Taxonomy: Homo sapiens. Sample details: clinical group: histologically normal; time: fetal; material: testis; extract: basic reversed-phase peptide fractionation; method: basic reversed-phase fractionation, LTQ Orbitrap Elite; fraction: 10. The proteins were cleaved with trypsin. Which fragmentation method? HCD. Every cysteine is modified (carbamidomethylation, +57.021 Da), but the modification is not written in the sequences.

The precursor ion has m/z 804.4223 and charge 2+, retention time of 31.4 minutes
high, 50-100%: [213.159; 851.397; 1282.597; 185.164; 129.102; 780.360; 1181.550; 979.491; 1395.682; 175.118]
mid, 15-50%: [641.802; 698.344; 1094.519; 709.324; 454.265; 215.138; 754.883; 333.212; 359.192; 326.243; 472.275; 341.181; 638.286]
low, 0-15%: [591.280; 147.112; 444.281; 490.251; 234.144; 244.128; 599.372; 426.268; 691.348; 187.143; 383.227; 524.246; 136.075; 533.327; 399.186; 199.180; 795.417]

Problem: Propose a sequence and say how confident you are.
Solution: VLLTSDKAAANFSDR [0.99]

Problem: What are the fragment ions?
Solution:
b2 213.159
y8 851.397
y12 1282.597
a2 185.164
y7 780.360
y11 1181.550
y9 979.491
y13 1395.682
y1 175.118
y12++ 641.802
y13++ 698.344
y10 1094.519
y6 709.324
internal LT 215.138
y14++ 754.883
b3 326.243
y5 638.286
y11++ 591.280
y9++ 490.251
internal DK 244.128
internal LT-CO 187.143
y4 524.246
precursor-H2O++ 795.417

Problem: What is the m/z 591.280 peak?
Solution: m/z 591.280 = y11++; the last 11 residues (SDKAAANFSDR), charge 2+.

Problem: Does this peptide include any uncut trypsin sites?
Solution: Missed after K7; count 1.

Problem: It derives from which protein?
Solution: CCR4-NOT transcription complex subunit 1 (CNOT1, A5YKK6), residues 1175 to 1189.